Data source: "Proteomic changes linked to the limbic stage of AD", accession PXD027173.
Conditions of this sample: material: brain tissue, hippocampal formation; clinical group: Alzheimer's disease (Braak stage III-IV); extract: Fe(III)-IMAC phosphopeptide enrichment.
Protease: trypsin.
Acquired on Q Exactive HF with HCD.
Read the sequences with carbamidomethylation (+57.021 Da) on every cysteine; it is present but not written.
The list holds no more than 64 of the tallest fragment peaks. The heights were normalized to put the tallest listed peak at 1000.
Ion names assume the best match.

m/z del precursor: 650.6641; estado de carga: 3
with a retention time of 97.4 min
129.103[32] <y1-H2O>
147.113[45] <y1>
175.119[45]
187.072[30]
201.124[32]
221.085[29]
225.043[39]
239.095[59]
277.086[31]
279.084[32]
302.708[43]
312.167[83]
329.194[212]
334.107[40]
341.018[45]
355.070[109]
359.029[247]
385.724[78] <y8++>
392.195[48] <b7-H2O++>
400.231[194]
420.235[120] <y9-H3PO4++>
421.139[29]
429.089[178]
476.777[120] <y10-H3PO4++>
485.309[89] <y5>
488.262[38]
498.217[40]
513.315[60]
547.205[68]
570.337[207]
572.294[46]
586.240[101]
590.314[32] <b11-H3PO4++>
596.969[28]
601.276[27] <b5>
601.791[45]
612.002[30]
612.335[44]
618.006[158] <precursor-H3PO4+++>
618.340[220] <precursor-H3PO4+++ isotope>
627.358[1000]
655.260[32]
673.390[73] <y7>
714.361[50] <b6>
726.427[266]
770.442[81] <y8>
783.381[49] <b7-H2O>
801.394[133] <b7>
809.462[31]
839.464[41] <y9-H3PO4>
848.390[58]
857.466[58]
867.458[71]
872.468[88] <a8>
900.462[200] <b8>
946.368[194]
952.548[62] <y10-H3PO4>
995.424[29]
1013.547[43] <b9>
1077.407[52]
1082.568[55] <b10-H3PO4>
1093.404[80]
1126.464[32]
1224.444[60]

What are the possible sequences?
MERPSISVIS[Phospho]PTSPGALK 0.99